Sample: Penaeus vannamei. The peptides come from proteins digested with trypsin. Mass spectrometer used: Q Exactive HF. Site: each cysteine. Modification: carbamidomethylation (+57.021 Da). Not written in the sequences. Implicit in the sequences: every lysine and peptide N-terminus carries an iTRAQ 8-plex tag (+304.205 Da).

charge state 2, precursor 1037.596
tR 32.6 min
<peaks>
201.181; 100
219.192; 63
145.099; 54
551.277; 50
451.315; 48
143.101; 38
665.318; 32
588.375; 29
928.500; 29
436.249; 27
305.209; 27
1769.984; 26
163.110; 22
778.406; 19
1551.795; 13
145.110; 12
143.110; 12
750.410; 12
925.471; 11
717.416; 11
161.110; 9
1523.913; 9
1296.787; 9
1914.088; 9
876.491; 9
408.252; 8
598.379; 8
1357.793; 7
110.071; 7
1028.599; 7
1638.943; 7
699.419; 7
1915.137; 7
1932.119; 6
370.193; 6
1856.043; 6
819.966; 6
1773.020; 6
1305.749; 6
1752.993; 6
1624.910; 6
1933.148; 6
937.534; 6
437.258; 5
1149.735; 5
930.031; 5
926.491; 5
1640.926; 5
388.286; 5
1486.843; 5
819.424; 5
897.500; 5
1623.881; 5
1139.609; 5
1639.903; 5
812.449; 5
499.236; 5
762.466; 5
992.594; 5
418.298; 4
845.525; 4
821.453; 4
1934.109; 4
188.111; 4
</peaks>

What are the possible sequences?
MDNIFKEHK, near certain, 99%

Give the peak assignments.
[(551.277, "b2"), (451.315, "y1"), (665.318, "b3"), (588.375, "y2"), (436.249, "b1"), (778.406, "b4"), (750.410, "a4"), (925.471, "b5"), (717.416, "y3"), (1523.913, "y7"), (1296.787, "y5"), (408.252, "a1"), (1357.793, "b6"), (110.071, "immonium H"), (1028.599, "prec-H2O 2+"), (1638.943, "y8"), (699.419, "y3-H2O"), (819.966, "y8 2+"), (1149.735, "y4"), (1486.843, "b7"), (1623.881, "b8"), (812.449, "b8 2+"), (762.466, "y7 2+")]

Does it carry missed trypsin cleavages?
1 in total, after K6.